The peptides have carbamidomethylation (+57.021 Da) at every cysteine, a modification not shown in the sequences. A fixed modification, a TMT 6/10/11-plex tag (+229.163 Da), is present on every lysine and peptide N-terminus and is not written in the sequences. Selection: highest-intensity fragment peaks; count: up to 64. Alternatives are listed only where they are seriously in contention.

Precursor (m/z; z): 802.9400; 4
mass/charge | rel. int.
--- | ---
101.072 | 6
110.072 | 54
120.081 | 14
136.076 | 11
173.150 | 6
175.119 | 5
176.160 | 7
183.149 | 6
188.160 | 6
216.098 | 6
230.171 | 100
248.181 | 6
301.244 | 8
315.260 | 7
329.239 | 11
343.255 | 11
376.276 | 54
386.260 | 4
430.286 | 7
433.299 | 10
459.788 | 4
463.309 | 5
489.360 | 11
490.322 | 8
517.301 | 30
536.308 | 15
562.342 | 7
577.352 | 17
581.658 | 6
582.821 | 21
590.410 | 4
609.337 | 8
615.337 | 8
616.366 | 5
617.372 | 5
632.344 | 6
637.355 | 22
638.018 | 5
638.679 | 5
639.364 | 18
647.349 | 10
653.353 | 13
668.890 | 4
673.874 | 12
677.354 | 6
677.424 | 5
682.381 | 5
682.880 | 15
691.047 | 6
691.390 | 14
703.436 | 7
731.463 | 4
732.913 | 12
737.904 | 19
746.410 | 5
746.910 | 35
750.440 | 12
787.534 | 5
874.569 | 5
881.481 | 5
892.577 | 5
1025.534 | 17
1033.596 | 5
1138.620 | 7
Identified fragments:
imm Q 101.072
imm H 110.072
internal-SQ 216.098
whole tag 230.171
y1 376.276
b3-H2O^2 386.260
b4^2 459.788
b5^2 517.301
y2 536.308
b11^3 581.658
b6^2 582.821
b12^3 615.337
y3 637.355
b7^2 639.364
b13^3 653.353
b8-H2O^2 673.874
y16^3 682.381
b8^2 682.880
b14^3 691.047
b9-H2O^2 737.904
b9^2 746.910
y4 750.440
y5 881.481
y7 1025.534
b5 1033.596
y8 1138.620
Leading candidate: TKTEDMISQLHTNLLGSMLTCK
Reliability: very strong
Also possible: none
Chemical formula: C129[13C]12H241N32[15N]3O42S3
Share of listed intensity explained: 64%
Bonds covered: 16 of 21
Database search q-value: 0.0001
From protein: 3-oxoacyl-[acyl-carrier-protein] reductase (Cbr4, Q91VT4)
Position in protein: 95-116
Organism: Mus musculus
Neutral mass: 3207.731 Da
Residues whose order the peaks leave open: T1-E4, L10-H11, G16-S17

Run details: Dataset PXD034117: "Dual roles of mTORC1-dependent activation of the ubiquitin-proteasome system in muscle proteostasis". Organism: Mus musculus. Sample details: material: skeletal muscle. For digestion, trypsin was used. The instrument used was Q Exactive HF.